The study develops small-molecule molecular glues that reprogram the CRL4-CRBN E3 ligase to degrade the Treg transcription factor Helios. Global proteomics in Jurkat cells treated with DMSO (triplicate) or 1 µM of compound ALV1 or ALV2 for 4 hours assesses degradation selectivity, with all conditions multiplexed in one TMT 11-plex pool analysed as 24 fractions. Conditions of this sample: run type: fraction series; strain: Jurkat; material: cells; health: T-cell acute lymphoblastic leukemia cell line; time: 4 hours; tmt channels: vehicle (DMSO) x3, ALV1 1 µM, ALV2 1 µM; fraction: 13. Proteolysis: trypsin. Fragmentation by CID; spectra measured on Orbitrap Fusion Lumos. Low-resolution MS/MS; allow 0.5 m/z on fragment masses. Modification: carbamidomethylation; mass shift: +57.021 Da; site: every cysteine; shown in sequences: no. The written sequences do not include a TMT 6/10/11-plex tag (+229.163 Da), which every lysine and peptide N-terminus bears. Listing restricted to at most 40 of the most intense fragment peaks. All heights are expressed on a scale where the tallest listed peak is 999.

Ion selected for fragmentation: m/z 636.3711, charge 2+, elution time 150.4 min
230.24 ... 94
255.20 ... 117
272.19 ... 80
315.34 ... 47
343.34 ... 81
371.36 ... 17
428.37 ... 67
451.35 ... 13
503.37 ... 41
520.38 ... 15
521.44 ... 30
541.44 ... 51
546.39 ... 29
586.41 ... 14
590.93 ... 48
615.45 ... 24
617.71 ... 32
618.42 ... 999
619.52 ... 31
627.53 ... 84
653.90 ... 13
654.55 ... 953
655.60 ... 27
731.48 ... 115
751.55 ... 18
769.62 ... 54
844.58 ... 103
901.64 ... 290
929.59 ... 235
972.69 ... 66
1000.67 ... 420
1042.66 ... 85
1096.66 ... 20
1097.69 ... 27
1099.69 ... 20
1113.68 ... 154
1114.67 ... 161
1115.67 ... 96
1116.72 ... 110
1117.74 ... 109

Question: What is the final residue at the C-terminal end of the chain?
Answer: The residue is arginine (R).

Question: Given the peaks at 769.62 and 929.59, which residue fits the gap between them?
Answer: Subtraction gives 159.97, which matches the residue mass of cysteine (C) with carbamidomethylation (160.03).

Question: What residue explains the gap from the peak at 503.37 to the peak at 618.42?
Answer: A residue mass of 115.03, that of aspartate (D), matches the observed gap of 115.05.

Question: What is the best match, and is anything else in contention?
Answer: LCDLLGVPR (prob. 0.99)

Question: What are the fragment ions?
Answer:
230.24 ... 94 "none"
255.20 ... 117 "y2-NH3"
272.19 ... 80 "y2"
315.34 ... 47 "a1"
343.34 ... 81 "b1"
371.36 ... 17 "y3"
428.37 ... 67 "y4"
451.35 ... 13 "none"
503.37 ... 41 "b2"
520.38 ... 15 "none"
521.44 ... 30 "none"
541.44 ... 51 "y5"
546.39 ... 29 "none"
586.41 ... 14 "none"
590.93 ... 48 "none"
615.45 ... 24 "none"
617.71 ... 32 "none"
618.42 ... 999 "b3"
619.52 ... 31 "b3 iso1"
627.53 ... 84 "p-H2O++"
653.90 ... 13 "none"
654.55 ... 953 "y6"
655.60 ... 27 "y6 iso1"
731.48 ... 115 "b4"
751.55 ... 18 "y7-H2O"
769.62 ... 54 "y7"
844.58 ... 103 "b5"
901.64 ... 290 "b6"
929.59 ... 235 "y8"
972.69 ... 66 "a7"
1000.67 ... 420 "b7"
1042.66 ... 85 "none"
1096.66 ... 20 "none"
1097.69 ... 27 "b8"
1099.69 ... 20 "none"
1113.68 ... 154 "none"
1114.67 ... 161 "none"
1115.67 ... 96 "none"
1116.72 ... 110 "none"
1117.74 ... 109 "none"

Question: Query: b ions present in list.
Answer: b1, b2, b3, b4, b5, b6, b7 and b8.